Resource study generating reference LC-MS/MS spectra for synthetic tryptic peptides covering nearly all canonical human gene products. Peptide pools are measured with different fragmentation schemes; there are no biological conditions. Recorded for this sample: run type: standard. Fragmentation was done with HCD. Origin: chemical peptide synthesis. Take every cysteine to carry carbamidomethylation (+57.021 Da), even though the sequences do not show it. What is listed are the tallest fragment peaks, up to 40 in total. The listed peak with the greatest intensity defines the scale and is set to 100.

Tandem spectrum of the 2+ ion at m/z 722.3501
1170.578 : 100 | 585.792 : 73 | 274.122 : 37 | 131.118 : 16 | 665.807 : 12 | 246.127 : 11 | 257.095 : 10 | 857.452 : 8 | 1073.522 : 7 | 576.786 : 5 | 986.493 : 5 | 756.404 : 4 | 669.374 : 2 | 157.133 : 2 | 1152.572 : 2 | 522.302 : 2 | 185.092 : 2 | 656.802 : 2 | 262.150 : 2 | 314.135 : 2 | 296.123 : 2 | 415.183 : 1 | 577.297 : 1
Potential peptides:
#1 LCPSETSFFLSR (confidence 99%)
Formula: C64H98N16O20S; Cleavages seen: 9 of 11; Neutral mass: 1442.686 Da
Explained peaks: 262.15: y2, 522.30: y4, 669.37: y5, 756.40: y6, 857.45: y7, 986.49: y8, 1073.52: y9, 1170.58: y10, 585.79: y10(2+), 665.81: y11(2+), 274.12: b2, 1152.57: y10-H2O, 576.79: y10-H2O(2+), 656.80: y11-H2O(2+), 246.13: a2, 185.09: int(PS), 296.12: int(PSE-H2O), 314.14: int(PSE), 415.18: int(PSET)